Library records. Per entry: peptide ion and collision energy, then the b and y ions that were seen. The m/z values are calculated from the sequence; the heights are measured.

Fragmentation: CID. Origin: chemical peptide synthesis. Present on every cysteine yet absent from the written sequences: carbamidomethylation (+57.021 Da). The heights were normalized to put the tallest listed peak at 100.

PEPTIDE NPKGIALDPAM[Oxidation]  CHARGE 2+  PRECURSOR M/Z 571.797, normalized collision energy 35
MZ: 694.425 int: 100 id: b7
MZ: 449.170 int: 94 id: y4
MZ: 809.452 int: 71 id: b8
MZ: 334.143 int: 51 id: y3
MZ: 977.541 int: 21 id: b10
MZ: 562.254 int: 20 id: y5
MZ: 510.303 int: 18 id: b5
MZ: 633.291 int: 18 id: y6
MZ: 581.341 int: 8 id: b6
MZ: 514.776 int: 6 id: y10++
MZ: 237.090 int: 5 id: y2
MZ: 803.397 int: 4 id: y8
MZ: 166.053 int: 3 id: y1
MZ: 489.274 int: 3 id: b10++
MZ: 340.198 int: 2 id: b3
MZ: 397.219 int: 2 id: b4
MZ: 453.756 int: 2 id: b9++
MZ: 466.250 int: 1 id: y9++
MZ: 746.375 int: 1 id: y7
MZ: 906.504 int: 1 id: b9
MZ: 931.492 int: 1 id: y9

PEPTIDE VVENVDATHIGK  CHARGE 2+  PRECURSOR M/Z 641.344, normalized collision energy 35
MZ: 741.389 int: 100 id: y7
MZ: 542.275 int: 96 id: y10++
MZ: 1083.543 int: 63 id: y10
MZ: 626.362 int: 58 id: y6
MZ: 954.500 int: 56 id: y9
MZ: 555.325 int: 49 id: y5
MZ: 591.809 int: 46 id: y11++
MZ: 1078.553 int: 35 id: b10
MZ: 965.469 int: 32 id: b9
MZ: 1135.574 int: 32 id: b11
MZ: 840.457 int: 23 id: y8
MZ: 477.754 int: 21 id: y9++
MZ: 541.298 int: 21 id: b5
MZ: 442.230 int: 18 id: b4
MZ: 454.277 int: 18 id: y4
MZ: 204.134 int: 14 id: y2
MZ: 317.218 int: 14 id: y3
MZ: 656.325 int: 14 id: b6
MZ: 568.291 int: 11 id: b11++
MZ: 199.144 int: 9 id: b2
MZ: 483.238 int: 9 id: b9++
MZ: 328.187 int: 7 id: b3
MZ: 420.732 int: 5 id: y8++
MZ: 727.362 int: 5 id: b7
MZ: 828.410 int: 5 id: b8
MZ: 371.198 int: 4 id: y7++

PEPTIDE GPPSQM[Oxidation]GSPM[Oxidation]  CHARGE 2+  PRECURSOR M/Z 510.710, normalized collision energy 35
MZ: 263.106 int: 100 id: y2
MZ: 758.314 int: 100 id: b8
MZ: 467.225 int: 33 id: b5
MZ: 554.195 int: 33 id: y5
MZ: 614.260 int: 33 id: b6
MZ: 407.159 int: 22 id: y4
MZ: 671.282 int: 22 id: b7
MZ: 166.053 int: 11 id: y1
MZ: 350.138 int: 11 id: y3
MZ: 682.253 int: 11 id: y6
MZ: 855.367 int: 11 id: b9

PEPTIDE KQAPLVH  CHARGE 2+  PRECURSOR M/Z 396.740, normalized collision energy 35
MZ: 156.077 int: 100 id: y1
MZ: 538.335 int: 71 id: b5
MZ: 637.403 int: 71 id: b6
MZ: 536.319 int: 49 id: y5
MZ: 664.378 int: 48 id: y6
MZ: 319.205 int: 34 id: b6++
MZ: 465.282 int: 27 id: y4
MZ: 328.198 int: 12 id: b3
MZ: 255.145 int: 10 id: y2
MZ: 257.161 int: 8 id: b2
MZ: 368.229 int: 7 id: y3
MZ: 268.663 int: 5 id: y5++
MZ: 233.145 int: 4 id: y4++
MZ: 332.692 int: 4 id: y6++
MZ: 425.251 int: 3 id: b4
MZ: 213.129 int: 1 id: b4++
MZ: 269.671 int: 1 id: b5++

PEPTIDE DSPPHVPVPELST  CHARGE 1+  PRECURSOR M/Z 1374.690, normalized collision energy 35
MZ: 1259.663 int: 100 id: y12
MZ: 1172.631 int: 73 id: y11
MZ: 742.398 int: 54 id: y7
MZ: 633.299 int: 50 id: b6
MZ: 829.420 int: 31 id: b8
MZ: 546.277 int: 27 id: y5
MZ: 978.525 int: 26 id: y9
MZ: 841.467 int: 15 id: y8
MZ: 1255.632 int: 14 id: b12
MZ: 1075.578 int: 13 id: y10
MZ: 1168.600 int: 13 id: b11
MZ: 1055.516 int: 8 id: b10
MZ: 534.231 int: 4 id: b5
MZ: 449.224 int: 3 id: y4
MZ: 730.352 int: 2 id: b7
MZ: 645.345 int: 1 id: y6

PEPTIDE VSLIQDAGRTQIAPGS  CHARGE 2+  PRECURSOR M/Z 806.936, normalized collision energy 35
MZ: 1353.749 int: 100 id: b13
MZ: 1282.711 int: 44 id: b12
MZ: 260.124 int: 26 id: y3
MZ: 331.161 int: 18 id: y4
MZ: 677.378 int: 17 id: b13++
MZ: 754.415 int: 8 id: b15++
MZ: 641.859 int: 7 id: b12++
MZ: 1169.627 int: 7 id: b11
MZ: 940.521 int: 6 id: b9
MZ: 725.904 int: 4 id: b14++
MZ: 886.474 int: 4 id: y9
MZ: 1041.569 int: 4 id: b10
MZ: 585.317 int: 3 id: b11++
MZ: 957.511 int: 3 id: y10
MZ: 1072.538 int: 3 id: y11
MZ: 1200.597 int: 3 id: y12
MZ: 572.304 int: 2 id: y6
MZ: 656.361 int: 2 id: b6
MZ: 673.352 int: 2 id: y7
MZ: 727.398 int: 2 id: b7
MZ: 444.245 int: 1 id: y5
MZ: 784.420 int: 1 id: b8
MZ: 829.453 int: 1 id: y8

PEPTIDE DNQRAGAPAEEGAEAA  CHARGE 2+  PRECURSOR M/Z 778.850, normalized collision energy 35
MZ: 713.333 int: 100 id: b7
MZ: 734.327 int: 82 id: b15++
MZ: 698.808 int: 79 id: b14++
MZ: 844.368 int: 73 id: y9
MZ: 1010.465 int: 17 id: b10
MZ: 634.287 int: 16 id: b13++
MZ: 1139.508 int: 14 id: b11
MZ: 747.316 int: 12 id: y8
MZ: 585.274 int: 11 id: b5
MZ: 881.422 int: 11 id: b9
MZ: 1267.566 int: 11 id: b13
MZ: 642.295 int: 8 id: b6
MZ: 676.278 int: 8 id: y7
MZ: 514.237 int: 7 id: b4
MZ: 915.405 int: 7 id: y10
MZ: 972.427 int: 7 id: y11
MZ: 664.315 int: 6 id: y14++
MZ: 547.236 int: 5 id: y6
MZ: 721.337 int: 5 id: y15++
MZ: 1043.464 int: 5 id: y12
MZ: 598.768 int: 4 id: b12++
MZ: 1196.529 int: 4 id: b12
MZ: 1199.565 int: 4 id: y13
MZ: 570.257 int: 3 id: b11++
MZ: 418.193 int: 2 id: y5
MZ: 290.135 int: 1 id: y3
MZ: 810.385 int: 1 id: b8
MZ: 1396.609 int: 1 id: b14

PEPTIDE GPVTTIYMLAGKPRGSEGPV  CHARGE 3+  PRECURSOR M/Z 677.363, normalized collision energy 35
MZ: 888.969 int: 100 id: y17++
MZ: 908.475 int: 54 id: b18++
MZ: 838.445 int: 39 id: y16++
MZ: 938.503 int: 35 id: y18++
MZ: 787.922 int: 28 id: y15++
MZ: 731.380 int: 23 id: y14++
MZ: 665.365 int: 21 id: b13++
MZ: 649.848 int: 18 id: y13++
MZ: 957.001 int: 13 id: b19++
MZ: 879.964 int: 12 id: b17++
MZ: 399.709 int: 9 id: y8++
MZ: 732.393 int: 8 id: b7
MZ: 798.410 int: 8 id: y8
MZ: 569.329 int: 6 id: b6
MZ: 527.786 int: 5 id: y11++
MZ: 492.267 int: 4 id: y10++
MZ: 584.328 int: 4 id: y12++
MZ: 254.150 int: 3 id: b3
MZ: 355.198 int: 3 id: b4
MZ: 815.443 int: 3 id: b16++
MZ: 863.433 int: 3 id: b8
MZ: 215.139 int: 2 id: y2
MZ: 456.245 int: 2 id: b5
MZ: 463.756 int: 2 id: y9++
MZ: 545.257 int: 2 id: y6
MZ: 616.839 int: 2 id: b12++
MZ: 976.517 int: 2 id: b9
MZ: 1047.554 int: 2 id: b10
MZ: 1104.576 int: 2 id: b11
MZ: 272.160 int: 1 id: y3
MZ: 771.927 int: 1 id: b15++
MZ: 926.505 int: 1 id: y9

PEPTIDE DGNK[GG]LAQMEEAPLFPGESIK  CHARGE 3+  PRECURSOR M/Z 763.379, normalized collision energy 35
MZ: 987.551 int: 100 id: y9
MZ: 494.279 int: 55 id: y9++
MZ: 630.346 int: 45 id: y6
MZ: 651.293 int: 45 id: b11++
MZ: 642.321 int: 37 id: b5
MZ: 777.414 int: 29 id: y7
MZ: 1301.579 int: 22 id: b11
MZ: 529.237 int: 14 id: b4
MZ: 713.358 int: 13 id: b6
MZ: 972.457 int: 13 id: b8
MZ: 829.896 int: 12 id: b14++
MZ: 841.416 int: 10 id: b7
MZ: 1058.588 int: 10 id: y10
MZ: 615.775 int: 9 id: b10++
MZ: 724.361 int: 9 id: y13++
MZ: 890.498 int: 9 id: y8
MZ: 551.253 int: 6 id: b9++
MZ: 594.319 int: 5 id: y11++
MZ: 699.820 int: 5 id: b12++
MZ: 788.390 int: 5 id: y14++
MZ: 1230.542 int: 5 id: b10
MZ: 971.454 int: 4 id: b17++
MZ: 1101.499 int: 4 id: b9
MZ: 1187.631 int: 4 id: y11
MZ: 347.229 int: 3 id: y3
MZ: 389.211 int: 3 id: y7++
MZ: 658.840 int: 3 id: y12++
MZ: 823.908 int: 3 id: y15++
MZ: 1071.512 int: 3 id: b19++
MZ: 1087.052 int: 3 id: y19++
MZ: 533.293 int: 2 id: y5
MZ: 878.422 int: 2 id: b15++
MZ: 880.450 int: 2 id: y16++
MZ: 1001.519 int: 2 id: y17++
MZ: 315.676 int: 1 id: y6++
MZ: 357.182 int: 1 id: b6++
MZ: 476.271 int: 1 id: y4
MZ: 486.732 int: 1 id: b8++
MZ: 1014.970 int: 1 id: b18++
MZ: 1316.673 int: 1 id: y12

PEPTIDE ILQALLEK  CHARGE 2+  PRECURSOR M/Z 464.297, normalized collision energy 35
MZ: 701.419 int: 100 id: y6
MZ: 227.175 int: 32 id: b2
MZ: 573.361 int: 31 id: y5
MZ: 814.503 int: 12 id: y7
MZ: 355.234 int: 11 id: b3
MZ: 351.213 int: 9 id: y6++
MZ: 389.239 int: 7 id: y3
MZ: 407.755 int: 6 id: y7++
MZ: 502.324 int: 6 id: y4
MZ: 539.355 int: 4 id: b5
MZ: 652.439 int: 4 id: b6
MZ: 781.482 int: 4 id: b7
MZ: 276.155 int: 3 id: y2
MZ: 426.271 int: 3 id: b4
MZ: 147.113 int: 1 id: y1

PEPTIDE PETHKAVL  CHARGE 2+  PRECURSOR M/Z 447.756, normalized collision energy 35
MZ: 382.208 int: 100 id: b7++
MZ: 430.302 int: 26 id: y4
MZ: 668.409 int: 20 id: y6
MZ: 227.103 int: 9 id: b2
MZ: 593.304 int: 6 id: b5
MZ: 664.341 int: 6 id: b6
MZ: 231.170 int: 5 id: y2
MZ: 332.674 int: 5 id: b6++
MZ: 763.410 int: 5 id: b7
MZ: 328.150 int: 4 id: b3
MZ: 567.361 int: 4 id: y5
MZ: 297.156 int: 3 id: b5++
MZ: 465.209 int: 3 id: b4
MZ: 797.452 int: 3 id: y7
MZ: 334.708 int: 2 id: y6++
MZ: 399.229 int: 2 id: y7++

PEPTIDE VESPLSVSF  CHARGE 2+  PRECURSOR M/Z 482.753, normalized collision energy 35
MZ: 712.388 int: 100 id: b7
MZ: 799.420 int: 98 id: b8
MZ: 166.086 int: 76 id: y1
MZ: 253.118 int: 75 id: y2
MZ: 613.319 int: 53 id: b6
MZ: 352.187 int: 45 id: y3
MZ: 439.219 int: 43 id: y4
MZ: 526.287 int: 41 id: b5
MZ: 316.150 int: 23 id: b3
MZ: 649.356 int: 22 id: y6
MZ: 736.388 int: 7 id: y7
MZ: 229.118 int: 4 id: b2
MZ: 413.203 int: 1 id: b4